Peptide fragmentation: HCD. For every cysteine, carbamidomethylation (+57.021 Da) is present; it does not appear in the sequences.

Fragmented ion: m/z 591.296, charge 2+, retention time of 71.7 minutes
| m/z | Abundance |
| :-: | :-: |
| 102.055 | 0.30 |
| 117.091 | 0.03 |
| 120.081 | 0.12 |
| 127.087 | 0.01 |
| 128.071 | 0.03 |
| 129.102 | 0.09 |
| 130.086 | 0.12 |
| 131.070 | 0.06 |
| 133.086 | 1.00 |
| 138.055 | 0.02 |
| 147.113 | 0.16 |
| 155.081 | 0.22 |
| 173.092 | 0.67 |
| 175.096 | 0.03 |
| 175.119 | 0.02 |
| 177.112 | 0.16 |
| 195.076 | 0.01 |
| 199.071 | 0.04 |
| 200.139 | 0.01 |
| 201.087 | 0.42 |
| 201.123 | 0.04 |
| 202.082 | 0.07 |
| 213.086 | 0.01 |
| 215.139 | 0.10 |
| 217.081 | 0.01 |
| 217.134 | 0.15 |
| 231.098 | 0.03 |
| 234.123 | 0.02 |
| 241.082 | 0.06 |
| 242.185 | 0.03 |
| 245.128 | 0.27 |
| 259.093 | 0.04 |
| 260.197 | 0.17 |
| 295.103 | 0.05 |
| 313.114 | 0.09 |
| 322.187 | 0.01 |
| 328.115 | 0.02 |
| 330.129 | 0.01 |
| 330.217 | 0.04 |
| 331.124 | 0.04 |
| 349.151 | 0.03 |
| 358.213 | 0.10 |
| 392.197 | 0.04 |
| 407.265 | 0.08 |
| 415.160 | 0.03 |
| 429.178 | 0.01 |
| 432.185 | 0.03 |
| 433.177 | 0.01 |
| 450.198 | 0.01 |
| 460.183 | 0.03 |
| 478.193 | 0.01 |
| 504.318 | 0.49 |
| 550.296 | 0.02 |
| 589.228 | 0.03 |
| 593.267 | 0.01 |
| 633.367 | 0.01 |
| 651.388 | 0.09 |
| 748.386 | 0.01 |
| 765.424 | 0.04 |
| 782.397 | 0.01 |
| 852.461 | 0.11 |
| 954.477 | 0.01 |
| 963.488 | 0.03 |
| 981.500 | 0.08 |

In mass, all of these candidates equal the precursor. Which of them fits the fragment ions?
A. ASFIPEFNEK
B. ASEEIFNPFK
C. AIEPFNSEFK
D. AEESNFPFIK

Selected: D, AEESNFPFIK. How many b and y ions match? 1 for A, 2 for B, 1 for C and 10 for D.

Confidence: 99%
Peak labels: 147.11 (y(1)), 260.20 (y(2)), 407.27 (y(3)), 504.32 (y(4)), 651.39 (y(5)), 765.42 (y(6)), 852.46 (y(7)), 981.50 (y(8)), 201.09 (b(2)), 330.13 (b(3)), 129.10 (y(1)-H2O), 130.09 (y(1)-NH3), 242.19 (y(2)-H2O), 963.49 (y(8)-H2O), 173.09 (a(2)), 199.07 (internal-ES-H2O), 202.08 (internal-SN), 217.08 (internal-ES), 217.13 (internal-FP-CO), 231.10 (internal-EE-CO), 241.08 (internal-EE-H2O), 245.13 (internal-FP), 259.09 (internal-EE), 313.11 (internal-ESN-H2O), 331.12 (internal-ESN), 349.15 (internal-SNF), 358.21 (internal-PFI), 392.20 (internal-FPF), 478.19 (internal-ESNF), 102.06 (imm. E), 120.08 (imm. F)